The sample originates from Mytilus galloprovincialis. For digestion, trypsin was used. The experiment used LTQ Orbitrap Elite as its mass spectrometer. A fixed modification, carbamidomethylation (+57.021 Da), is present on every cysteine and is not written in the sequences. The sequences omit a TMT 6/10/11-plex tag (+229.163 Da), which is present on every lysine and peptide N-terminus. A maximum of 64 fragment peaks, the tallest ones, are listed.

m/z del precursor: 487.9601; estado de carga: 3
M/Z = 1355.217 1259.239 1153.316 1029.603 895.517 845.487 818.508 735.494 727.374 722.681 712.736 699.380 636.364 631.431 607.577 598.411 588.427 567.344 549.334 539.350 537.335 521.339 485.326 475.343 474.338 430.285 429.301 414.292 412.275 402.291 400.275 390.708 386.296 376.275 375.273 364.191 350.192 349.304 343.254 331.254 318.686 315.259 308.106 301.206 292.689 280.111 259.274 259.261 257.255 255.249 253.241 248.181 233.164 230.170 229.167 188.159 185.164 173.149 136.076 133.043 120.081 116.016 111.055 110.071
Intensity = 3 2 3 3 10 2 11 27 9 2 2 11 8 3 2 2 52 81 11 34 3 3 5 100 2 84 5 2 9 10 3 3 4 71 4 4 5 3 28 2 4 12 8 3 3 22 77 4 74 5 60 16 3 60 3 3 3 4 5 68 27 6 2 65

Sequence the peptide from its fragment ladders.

The neutral mass is 1460.858 Da for the 3+ precursor at m/z 487.9601.

y-ion ladder, read starting at the C-terminus, from H2O plus a proton (19.018):
y1 376.275: +357.257 = K(+229.16)
y2 475.343: +99.068 = V
y3 588.427: +113.084 = L/I
y4 735.494: +147.067 = F
y5 895.517: +160.023 = C(+57.02)
Interval from the last y ion to the full peptide (MH+): 566.35 = an unassigned stretch

b series, N-terminal end first, starting from the mass of a proton (1.007):
b1 343.254: +342.247 = L/I with the terminal +229.16
b2 430.285: +87.031 = S
b3 567.344: +137.059 = H
b4 727.374: +160.030 = C(+57.02)

Peptide: LSHCFIVK | calculated mass: 1460.858 Da. The masses do not tell L from I, so that choice is not read from the ladders.

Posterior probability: 0.99
Fragment ions: Imm-H 110.071; Imm-F 120.081; Imm-C(cam) 133.043; whole tag 230.170; CF-CO internal 280.111; CF internal 308.106; a1 315.259; b1 343.254; b4++ 364.191; y1 376.275; a2 402.291; b2-H2O 412.275; b2 430.285; y2 475.343; a3 539.350; b3-H2O 549.334; b3 567.344; y3 588.427; a4 699.380; b4 727.374; y4 735.494; y5 895.517